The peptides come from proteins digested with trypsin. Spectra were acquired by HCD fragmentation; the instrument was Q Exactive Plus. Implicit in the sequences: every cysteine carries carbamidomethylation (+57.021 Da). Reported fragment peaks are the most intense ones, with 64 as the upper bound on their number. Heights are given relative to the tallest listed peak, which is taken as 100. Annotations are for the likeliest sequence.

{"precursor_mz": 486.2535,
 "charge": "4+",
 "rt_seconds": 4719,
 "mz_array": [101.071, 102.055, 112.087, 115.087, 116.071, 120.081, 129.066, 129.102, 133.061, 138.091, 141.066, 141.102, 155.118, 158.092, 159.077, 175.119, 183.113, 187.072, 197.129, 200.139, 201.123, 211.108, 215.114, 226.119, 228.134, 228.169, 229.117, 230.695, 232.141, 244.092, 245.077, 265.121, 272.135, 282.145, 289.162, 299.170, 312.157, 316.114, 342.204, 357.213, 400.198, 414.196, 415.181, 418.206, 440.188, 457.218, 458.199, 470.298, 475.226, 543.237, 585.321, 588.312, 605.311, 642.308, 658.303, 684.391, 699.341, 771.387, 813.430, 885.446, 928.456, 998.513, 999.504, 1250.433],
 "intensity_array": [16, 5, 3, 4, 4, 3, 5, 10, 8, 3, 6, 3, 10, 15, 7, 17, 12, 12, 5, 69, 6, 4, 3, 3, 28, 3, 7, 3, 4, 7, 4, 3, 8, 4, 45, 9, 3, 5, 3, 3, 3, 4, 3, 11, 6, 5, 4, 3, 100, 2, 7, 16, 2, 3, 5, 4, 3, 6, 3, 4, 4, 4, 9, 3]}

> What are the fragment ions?
y(1) +R 175.119, y(2) +G 232.141, y(3) +G 289.162, y(4) +E 418.206, y(5) +G 475.226, y(6) +I 588.312, b(2) +NL 228.134, b(3) +A 299.170, b(4) +D 414.196, b(5) +E 543.237, b(6) +V 642.308, b(9) +KDL 998.513, y(1)-NH3 158.092, y(2)-NH3 215.114, y(3)-NH3 272.135, y(4)-H2O 400.198, y(5)-H2O 457.218, y(5)-NH3 458.199, y(7)-NH3 699.341, b(2)-NH3 211.108, b(3)-NH3 282.145, b(11)-NH3++ 605.311, a(2) 200.139, internal AD-CO 159.077, internal AD 187.072, internal EV-CO 201.123, internal VK 228.169, internal EV 229.117, internal DQ 244.092, internal DE 245.077, internal ADE 316.114, internal DLL 342.204, internal EVK 357.213, internal ADEV 415.181, internal KDLL 470.298, immonium Q 101.071, immonium E 102.055, immonium R-NH3 112.087

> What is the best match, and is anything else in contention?
NLADEVKDLLDQIGEGGR (99%)